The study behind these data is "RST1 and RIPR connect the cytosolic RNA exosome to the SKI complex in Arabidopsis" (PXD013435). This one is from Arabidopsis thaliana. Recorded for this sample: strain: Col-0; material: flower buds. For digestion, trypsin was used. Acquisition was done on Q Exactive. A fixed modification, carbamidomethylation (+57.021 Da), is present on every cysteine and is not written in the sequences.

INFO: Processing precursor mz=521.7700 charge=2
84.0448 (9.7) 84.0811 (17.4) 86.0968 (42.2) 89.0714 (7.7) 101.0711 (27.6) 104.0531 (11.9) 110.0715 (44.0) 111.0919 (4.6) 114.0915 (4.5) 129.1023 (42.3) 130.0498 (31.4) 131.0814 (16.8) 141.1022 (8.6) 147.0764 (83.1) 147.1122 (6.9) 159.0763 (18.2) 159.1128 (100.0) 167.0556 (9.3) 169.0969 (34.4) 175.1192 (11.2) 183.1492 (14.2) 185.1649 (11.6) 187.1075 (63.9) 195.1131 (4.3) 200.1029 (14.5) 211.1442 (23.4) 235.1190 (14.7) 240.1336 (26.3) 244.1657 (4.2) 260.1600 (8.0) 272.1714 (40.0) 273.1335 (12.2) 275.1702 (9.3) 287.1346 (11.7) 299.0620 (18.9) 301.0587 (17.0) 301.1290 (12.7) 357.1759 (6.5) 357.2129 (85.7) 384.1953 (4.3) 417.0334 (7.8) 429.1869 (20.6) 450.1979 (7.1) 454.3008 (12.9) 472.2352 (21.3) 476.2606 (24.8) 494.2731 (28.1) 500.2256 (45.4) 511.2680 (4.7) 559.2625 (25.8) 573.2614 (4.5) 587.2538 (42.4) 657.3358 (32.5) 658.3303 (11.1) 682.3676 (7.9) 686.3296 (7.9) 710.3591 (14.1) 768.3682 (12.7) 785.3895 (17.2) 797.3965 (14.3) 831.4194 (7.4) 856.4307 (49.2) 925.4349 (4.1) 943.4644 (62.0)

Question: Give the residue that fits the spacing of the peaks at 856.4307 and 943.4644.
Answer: Gap of 87.0337 observed, consistent with residue mass 87.0320 for serine (S).

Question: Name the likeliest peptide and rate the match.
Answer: VSAQYHPIQ
Confidence: confident

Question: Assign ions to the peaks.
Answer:
mz,ion
84.0448,immonium Q-NH3
86.0968,immonium L/I
101.0711,immonium Q
110.0715,immonium H
130.0498,y1-NH3
131.0814,int. SA-CO
147.0764,y1
159.0763,int. SA
159.1128,a2
169.0969,b2-H2O
183.1492,int. PI-CO
187.1075,b2
200.1029,int. AQ
211.1442,int. PI
235.1190,int. HP
240.1336,b3-H2O
260.1600,y2
273.1335,int. YH-CO
287.1346,int. SAQ
301.1290,int. YH
357.2129,y3
429.1869,int. QYH
450.1979,int. SAQY
472.2352,y8(2+)
476.2606,y4-H2O
494.2731,y4
500.2256,int. AQYH
511.2680,int. YHPI
657.3358,y5
658.3303,a6
686.3296,b6
768.3682,y6-NH3
785.3895,y6
856.4307,y7
943.4644,y8